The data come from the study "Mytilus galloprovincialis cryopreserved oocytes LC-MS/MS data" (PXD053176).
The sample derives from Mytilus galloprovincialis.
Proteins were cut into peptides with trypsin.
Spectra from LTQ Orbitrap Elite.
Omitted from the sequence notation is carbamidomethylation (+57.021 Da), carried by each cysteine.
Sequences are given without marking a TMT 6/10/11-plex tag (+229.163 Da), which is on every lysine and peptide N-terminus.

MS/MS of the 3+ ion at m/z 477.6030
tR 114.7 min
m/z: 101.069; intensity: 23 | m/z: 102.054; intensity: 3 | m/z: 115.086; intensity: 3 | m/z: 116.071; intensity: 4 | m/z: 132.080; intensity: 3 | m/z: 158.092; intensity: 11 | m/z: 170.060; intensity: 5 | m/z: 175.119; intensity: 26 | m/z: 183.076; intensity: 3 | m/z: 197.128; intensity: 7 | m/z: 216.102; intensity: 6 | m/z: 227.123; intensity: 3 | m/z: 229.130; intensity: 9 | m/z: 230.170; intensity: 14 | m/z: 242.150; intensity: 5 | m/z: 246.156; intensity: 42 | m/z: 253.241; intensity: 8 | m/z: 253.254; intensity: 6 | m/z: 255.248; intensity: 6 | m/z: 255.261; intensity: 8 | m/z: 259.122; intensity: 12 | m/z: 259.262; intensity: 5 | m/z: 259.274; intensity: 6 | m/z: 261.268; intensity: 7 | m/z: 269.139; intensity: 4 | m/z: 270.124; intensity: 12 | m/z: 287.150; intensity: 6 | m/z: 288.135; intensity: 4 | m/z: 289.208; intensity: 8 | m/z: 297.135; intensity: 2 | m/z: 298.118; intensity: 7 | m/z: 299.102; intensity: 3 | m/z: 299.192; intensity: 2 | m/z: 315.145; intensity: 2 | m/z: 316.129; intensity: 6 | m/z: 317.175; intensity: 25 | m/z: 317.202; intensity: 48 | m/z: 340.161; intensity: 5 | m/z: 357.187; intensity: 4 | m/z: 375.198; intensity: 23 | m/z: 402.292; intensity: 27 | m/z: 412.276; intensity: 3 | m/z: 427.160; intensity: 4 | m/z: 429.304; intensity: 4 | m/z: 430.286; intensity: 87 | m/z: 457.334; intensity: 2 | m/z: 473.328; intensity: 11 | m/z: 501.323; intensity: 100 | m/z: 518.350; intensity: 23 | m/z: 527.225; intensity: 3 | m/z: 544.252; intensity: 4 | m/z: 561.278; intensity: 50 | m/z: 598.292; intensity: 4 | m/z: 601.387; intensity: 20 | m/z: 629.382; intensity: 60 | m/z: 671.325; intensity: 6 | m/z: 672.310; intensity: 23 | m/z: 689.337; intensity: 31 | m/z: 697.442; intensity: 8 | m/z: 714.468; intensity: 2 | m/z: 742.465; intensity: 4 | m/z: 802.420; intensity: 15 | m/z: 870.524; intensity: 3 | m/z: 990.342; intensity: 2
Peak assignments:
y1 +R: 175.119
y2 +A: 246.156
y3 +E: 375.198
y4 +W: 561.278
y5 +Q: 689.337
y6 +L: 802.420
b1 +S: 317.202
b2 +I: 430.286
b3 +A: 501.323
b4 +Q: 629.382
b5 +L: 742.465
b6 +Q: 870.524
y1-NH3: 158.092
y2-NH3: 229.130
y3-H2O: 357.187
y4-NH3: 544.252
y5-H2O: 671.325
y5-NH3: 672.310
b2-H2O: 412.276
a1: 289.208
a2: 402.292
a3: 473.328
a4: 601.387
a5: 714.468
int QL: 242.150
int QW-CO: 287.150
int WE-CO: 288.135
int WE-H2O: 298.118
int QW: 315.145
int WE: 316.129
immonium Q: 101.069
immonium E: 102.054
whole tag: 230.170
Sequence: SIAQLQWEAR
P(correct): 99%
Alternative assignments: n/a
Modifications: only the fixed ones
Monoisotopic mass: 1429.7881 Da
Intensity explained: 78%
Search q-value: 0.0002
Protein: Vitellogenin (MGAL_10B083961, A0A8B6F3S5)
Organism: Mytilus galloprovincialis
Observed mass: 1429.787 Da
Order not fixed by the main ion series: none